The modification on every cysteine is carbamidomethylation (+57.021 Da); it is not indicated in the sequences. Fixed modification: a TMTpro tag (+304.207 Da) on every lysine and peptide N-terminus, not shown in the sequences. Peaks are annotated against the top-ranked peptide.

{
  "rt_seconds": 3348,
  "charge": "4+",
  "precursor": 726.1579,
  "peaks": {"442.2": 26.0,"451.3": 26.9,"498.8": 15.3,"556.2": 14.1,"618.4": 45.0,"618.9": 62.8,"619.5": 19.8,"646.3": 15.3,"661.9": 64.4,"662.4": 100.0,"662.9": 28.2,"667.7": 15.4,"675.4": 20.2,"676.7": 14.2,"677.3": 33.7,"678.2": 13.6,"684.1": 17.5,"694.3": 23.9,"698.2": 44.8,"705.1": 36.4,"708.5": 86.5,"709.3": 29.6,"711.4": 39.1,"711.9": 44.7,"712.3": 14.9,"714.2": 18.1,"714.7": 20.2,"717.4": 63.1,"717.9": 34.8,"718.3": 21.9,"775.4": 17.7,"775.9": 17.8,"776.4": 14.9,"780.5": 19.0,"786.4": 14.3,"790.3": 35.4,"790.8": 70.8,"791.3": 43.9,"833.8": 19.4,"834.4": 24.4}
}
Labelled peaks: {"y1": 451.3, "y9^2+": 775.9, "b3": 675.4, "b9^2+": 677.3, "b11^2+": 790.8, "b12^2+": 833.8}
Peptide call: ELQSM(+15.99)ADQEQVSPAAIKK
Assignment confidence: 99%
Also possible: none
Modifications: oxidation on M5 | Chemical formula: C107[13C]21H216N26[15N]6O40S | Mass error: -2.5 ppm | Explained intensity: 15% | Bond coverage: 5 of 17 | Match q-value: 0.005 | Source protein: Pyrroline-5-carboxylate reductase 1, mitochondrial (PYCR1, P32322) | Residues: 267-284 | Residues the ladder does not order: E1-Q3, S4-E9, Q10-V11, P13-K17

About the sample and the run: Sample organism: Homo sapiens. Conditions of this sample: strain: Ramos; material: cells; extract: streptavidin enrichment of probe-labelled proteins (protein-directed ABPP); method: TMT multiplex, MS3, Orbitrap; multiplexed conditions: DMSO or competitors FWG-1A, FWG-1B, FWG-2A, FWG-2B (50 µM, 3 h) followed by alkyne probes FWG-3A, FWG-3B, FWG-4A, FWG-4B (10 µM, 1 h); fraction: 07. The protease used was trypsin. For these spectra the fragmentation method was CID. Expect fragment mass errors of up to 0.5 m/z.